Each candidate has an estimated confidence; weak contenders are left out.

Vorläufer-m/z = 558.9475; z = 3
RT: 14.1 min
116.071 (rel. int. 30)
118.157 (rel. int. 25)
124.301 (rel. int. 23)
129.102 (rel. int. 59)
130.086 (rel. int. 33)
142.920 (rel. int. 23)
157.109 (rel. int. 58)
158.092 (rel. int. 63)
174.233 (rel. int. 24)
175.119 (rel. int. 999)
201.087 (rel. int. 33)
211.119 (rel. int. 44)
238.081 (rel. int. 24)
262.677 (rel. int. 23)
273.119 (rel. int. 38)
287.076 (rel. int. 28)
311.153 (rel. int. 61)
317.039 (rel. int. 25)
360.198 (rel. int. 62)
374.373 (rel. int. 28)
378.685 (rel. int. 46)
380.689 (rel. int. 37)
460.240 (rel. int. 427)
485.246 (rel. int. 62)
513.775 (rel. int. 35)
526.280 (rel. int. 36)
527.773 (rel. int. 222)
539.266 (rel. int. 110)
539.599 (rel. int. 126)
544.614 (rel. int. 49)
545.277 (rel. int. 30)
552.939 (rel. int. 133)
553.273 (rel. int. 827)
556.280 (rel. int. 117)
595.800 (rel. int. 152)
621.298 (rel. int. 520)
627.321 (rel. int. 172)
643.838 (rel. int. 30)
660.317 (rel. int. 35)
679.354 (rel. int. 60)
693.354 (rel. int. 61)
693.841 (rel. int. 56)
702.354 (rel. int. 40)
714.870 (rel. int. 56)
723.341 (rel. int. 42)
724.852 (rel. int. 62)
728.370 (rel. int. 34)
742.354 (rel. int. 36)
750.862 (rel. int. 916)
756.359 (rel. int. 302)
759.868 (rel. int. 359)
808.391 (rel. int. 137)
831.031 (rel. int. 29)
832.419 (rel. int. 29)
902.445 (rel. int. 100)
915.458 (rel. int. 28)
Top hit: RAQEAAEAARPYADR [99%]
Mods: none | Formula: C69H111N25O24 | Monoisotopic mass: 1673.8234 Da | Mass error: -1.6 ppm | Matched intensity: 81% | Bonds covered: 9 of 14 | Source protein: ATP synthase gamma chain (atpG, A1B8N9) | Protein positions: 34-48 | Measured neutral mass: 1673.821 Da | Order not shown by the fragments: A2-Q3, A8-R10, P11-A13
Matched peaks: 175.119: y1, 750.862: b14 2+, 553.273: p-NH3 3+, 621.298: y5, 460.240: y8 2+, 759.868: y14 2+, 756.359: b7, 527.773: b10 2+, 627.321: b6, 595.800: y11 2+, 552.939: p-H2O 3+, 556.280: b5, 902.445: y8-NH3, 158.092: y1-NH3, 485.246: b4, 693.354: b13 2+, 311.153: y5 2+, 157.109: y1-H2O, 378.685: b7 2+, 211.119: b2-NH3, 273.119: y2-NH3, 380.689: y6-NH3 2+, 742.354: b14-NH3 2+, 660.317: y12 2+, 728.370: a7, 201.087: EA internal

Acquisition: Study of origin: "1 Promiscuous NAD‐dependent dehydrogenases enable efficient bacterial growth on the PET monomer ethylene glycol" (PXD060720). The sample derives from Paracoccus denitrificans SD1. The sample: material: cells. Proteins were digested with trypsin. The spectra come from Orbitrap Exploris 480, and fragmentation was by HCD.